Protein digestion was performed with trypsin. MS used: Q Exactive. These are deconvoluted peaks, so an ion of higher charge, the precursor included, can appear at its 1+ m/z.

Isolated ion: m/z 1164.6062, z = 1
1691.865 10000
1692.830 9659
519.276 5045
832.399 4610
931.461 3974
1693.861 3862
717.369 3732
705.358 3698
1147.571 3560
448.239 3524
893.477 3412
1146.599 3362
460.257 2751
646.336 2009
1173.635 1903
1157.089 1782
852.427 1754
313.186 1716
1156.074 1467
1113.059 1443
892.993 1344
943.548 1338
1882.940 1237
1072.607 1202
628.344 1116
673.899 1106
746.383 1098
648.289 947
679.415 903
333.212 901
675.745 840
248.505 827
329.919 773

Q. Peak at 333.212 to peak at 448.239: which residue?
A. The gap equals 115.027 and corresponds to aspartate (D), which has a residue mass of 115.027.

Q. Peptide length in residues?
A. A total of 10 residues.

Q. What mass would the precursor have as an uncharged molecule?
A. Applying (m/z − 1.00728) × 1 yields 1163.599 Da.

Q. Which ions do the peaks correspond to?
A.
313.186	b3
333.212	y3
448.239	y4
460.257	b4
519.276	y5
646.336	b5
705.358	y6
717.369	b6
832.399	b7
852.427	y7
931.461	b8
1146.599	parent-H2O
1147.571	parent-NH3

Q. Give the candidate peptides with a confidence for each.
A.
1) ALQFWADVSK (prob. 0.99)

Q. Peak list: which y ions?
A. y3, y4, y5, y6 and y7.

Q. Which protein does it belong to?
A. Peptidase metallopeptidase domain-containing protein (NEMVEDRAFT_v1g164094, A7RY78), residues 127 to 136.

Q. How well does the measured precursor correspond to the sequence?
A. The calculated m/z comes out at 1164.6048, for an error of +1.2 ppm.

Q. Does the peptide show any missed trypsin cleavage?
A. No.